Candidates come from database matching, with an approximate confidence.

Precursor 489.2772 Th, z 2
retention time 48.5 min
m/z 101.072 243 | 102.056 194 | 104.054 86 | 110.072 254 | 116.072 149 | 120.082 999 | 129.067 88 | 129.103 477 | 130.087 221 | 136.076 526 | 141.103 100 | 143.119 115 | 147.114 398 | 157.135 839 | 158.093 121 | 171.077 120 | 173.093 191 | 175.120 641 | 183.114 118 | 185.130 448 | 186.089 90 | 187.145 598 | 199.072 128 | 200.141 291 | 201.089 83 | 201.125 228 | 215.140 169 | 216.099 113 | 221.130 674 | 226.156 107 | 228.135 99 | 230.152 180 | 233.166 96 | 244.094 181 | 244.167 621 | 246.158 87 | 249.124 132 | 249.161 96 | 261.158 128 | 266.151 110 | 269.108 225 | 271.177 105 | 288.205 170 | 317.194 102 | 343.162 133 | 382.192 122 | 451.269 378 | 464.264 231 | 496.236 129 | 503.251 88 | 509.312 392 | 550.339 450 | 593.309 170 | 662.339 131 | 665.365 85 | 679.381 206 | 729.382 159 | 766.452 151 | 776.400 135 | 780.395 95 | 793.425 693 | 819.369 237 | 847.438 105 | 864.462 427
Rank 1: LANEVYIR (prob. 0.99)
Mass error: +5.8 ppm | Backbone bonds with an ion: 7 of 7 | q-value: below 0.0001 | Protein: Thioredoxin domain-containing protein (CAALFM_C301140WA, A0A1D8PJ36) | Taxon: Candida albicans | Residues the ladder does not order: none
Peak annotations: 102.056 imm. E | 136.076 imm. Y | 157.135 a2 | 158.093 y1-NH3 | 175.120 y1 | 185.130 b2 | 271.177 a3 | 288.205 y2 | 343.162 int NEV | 451.269 y3 | 550.339 y4 | 679.381 y5 | 776.400 y6-NH3 | 793.425 y6 | 847.438 y7-NH3 | 864.462 y7

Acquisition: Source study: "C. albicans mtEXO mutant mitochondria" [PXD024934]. The sample derives from Candida albicans. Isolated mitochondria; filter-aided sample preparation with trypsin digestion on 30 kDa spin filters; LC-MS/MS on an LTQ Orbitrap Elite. Conditions of this sample: material: isolated mitochondria; extract: FASP trypsin digest. The digestion used trypsin. Recorded with HCD fragmentation (instrument: LTQ Orbitrap Elite).